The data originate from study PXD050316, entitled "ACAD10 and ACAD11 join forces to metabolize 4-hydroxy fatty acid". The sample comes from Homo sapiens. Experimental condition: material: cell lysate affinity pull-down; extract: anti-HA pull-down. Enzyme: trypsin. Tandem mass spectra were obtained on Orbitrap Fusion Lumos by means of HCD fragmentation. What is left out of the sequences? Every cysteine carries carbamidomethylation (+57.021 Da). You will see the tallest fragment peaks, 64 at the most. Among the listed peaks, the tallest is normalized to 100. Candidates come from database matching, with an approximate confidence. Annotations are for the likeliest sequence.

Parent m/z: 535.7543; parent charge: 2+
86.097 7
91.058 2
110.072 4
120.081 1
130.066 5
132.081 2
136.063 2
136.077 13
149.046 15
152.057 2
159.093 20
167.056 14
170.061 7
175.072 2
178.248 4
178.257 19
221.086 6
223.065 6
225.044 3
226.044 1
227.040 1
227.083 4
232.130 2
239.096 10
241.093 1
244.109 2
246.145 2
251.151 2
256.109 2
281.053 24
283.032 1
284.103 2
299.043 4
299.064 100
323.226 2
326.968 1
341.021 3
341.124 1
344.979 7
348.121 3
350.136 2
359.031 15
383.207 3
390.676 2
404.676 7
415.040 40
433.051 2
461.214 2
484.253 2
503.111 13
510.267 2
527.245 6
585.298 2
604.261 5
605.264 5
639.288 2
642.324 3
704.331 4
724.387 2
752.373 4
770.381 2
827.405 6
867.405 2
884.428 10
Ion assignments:
527.245 y5
770.381 y7
827.405 y8
884.428 y9
244.109 b2
752.373 y7-H2O
867.405 y9-NH3
159.093 immonium W
Best match: WGGRSAENPP (confidence 0.60); else something unlisted (confidence 0.40)
Observed mass: 1069.494 Da